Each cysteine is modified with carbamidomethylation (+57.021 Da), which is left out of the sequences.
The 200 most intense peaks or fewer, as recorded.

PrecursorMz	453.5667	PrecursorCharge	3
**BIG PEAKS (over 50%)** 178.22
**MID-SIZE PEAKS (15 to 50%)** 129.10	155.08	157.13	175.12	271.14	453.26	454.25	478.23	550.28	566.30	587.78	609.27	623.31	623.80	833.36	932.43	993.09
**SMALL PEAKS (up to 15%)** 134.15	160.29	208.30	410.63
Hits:
1. LAK[GG]VSHMTSDR 0.99
Modifications: a diglycine remnant of ubiquitin on K3 | Elemental formula: C55H95N19O19S | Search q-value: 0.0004 | Residues whose order the peaks leave open: S5-H6, T8-D10
Ions assigned: y7 = 833.36, y4 = 478.23, a2 = 157.13, y8 = 932.43, y1 = 175.12, y10(2+) = 623.31, y10(2+)+i = 623.80, y9(2+) = 587.78, y5 = 609.27

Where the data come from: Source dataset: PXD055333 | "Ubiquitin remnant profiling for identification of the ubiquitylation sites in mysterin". The sample is from Homo sapiens. Sample conditions: strain: HEK293T; material: cells; genotype: mysterin RZ finger mutant (H4509A) overexpression; extract: K-ε-GG ubiquitin remnant peptide enrichment. Cleaved with trypsin. Data were collected with HCD fragmentation on Orbitrap Fusion Lumos.